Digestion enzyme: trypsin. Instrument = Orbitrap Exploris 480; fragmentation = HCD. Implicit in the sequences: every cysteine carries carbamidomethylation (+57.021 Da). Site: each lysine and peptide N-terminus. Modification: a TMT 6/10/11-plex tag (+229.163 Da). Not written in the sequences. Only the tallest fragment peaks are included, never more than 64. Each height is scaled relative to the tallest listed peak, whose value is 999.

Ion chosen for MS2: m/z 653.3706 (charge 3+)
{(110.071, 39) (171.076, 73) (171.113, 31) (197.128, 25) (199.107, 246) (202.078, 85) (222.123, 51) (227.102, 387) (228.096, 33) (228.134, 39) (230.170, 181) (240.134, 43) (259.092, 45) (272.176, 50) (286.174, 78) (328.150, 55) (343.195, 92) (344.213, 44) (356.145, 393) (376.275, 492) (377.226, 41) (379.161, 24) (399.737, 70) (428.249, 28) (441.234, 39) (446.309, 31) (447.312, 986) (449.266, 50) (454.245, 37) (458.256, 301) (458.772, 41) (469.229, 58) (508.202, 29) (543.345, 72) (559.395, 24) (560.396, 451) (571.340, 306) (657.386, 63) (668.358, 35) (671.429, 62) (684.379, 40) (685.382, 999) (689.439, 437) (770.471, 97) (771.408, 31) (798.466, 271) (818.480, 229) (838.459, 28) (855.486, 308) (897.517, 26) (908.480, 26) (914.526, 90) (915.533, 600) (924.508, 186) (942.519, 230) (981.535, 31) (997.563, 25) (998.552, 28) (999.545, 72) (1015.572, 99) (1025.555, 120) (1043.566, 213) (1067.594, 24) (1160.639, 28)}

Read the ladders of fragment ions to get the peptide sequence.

Precursor neutral mass is 1957.090 Da (m/z 653.3706, charge state 3+).

Take water plus a proton (19.018) as the start and read the y series from the C-terminus:
y1 376.275: +357.257 = K(+229.16)
y2 447.312: +71.037 = A
y3 560.396: +113.084 = L/I
y4 689.439: +129.043 = E
y5 818.480: +129.041 = E
y6 915.533: +97.053 = P
y? 1160.639: +245.106 = a gap of unknown composition
Remainder from the last y ion to MH+: 797.46 = a gap of unknown composition

b series (read from the N-terminus; start 1.007, a proton):
b1 344.213: +343.206 = N with the terminal +229.16
b2 458.256: +114.043 = N
b3 571.340: +113.084 = L/I
b4 685.382: +114.042 = N
b5 798.466: +113.084 = L/I
b6 855.486: +57.020 = G
b7 942.519: +87.033 = S
b8 1043.566: +101.047 = T

This spectrum was matched to NNLNLGSTPEEIAK, which has a computed mass of 1957.089 Da. Note that the steps do not separate L from I.

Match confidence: almost certain, 99%
Matched peaks: {"376.275": "y(1)", "447.312": "y(2)", "560.396": "y(3)", "689.439": "y(4)", "818.480": "y(5)", "915.533": "y(6)", "1160.639": "y(9)", "344.213": "b(1)", "458.256": "b(2)", "571.340": "b(3)", "685.382": "b(4)", "798.466": "b(5)", "855.486": "b(6)", "942.519": "b(7)", "1043.566": "b(8)", "671.429": "y(4)-H2O", "897.517": "y(6)-H2O", "449.266": "y(6)-H2O^2", "999.545": "y(7)-NH3", "441.234": "b(2)-NH3", "668.358": "b(4)-NH3", "838.459": "b(6)-NH3", "924.508": "b(7)-H2O", "1025.555": "b(8)-H2O", "543.345": "a(3)", "657.386": "a(4)", "770.471": "a(5)", "914.526": "a(7)", "1015.572": "a(8)", "171.113": "int(LG)", "199.107": "int(TP)", "227.102": "int(PE)", "228.134": "int(NL)", "259.092": "int(EE)", "328.150": "int(TPE)", "356.145": "int(PEE)", "469.229": "int(PEEI)", "230.170": "intact tag"}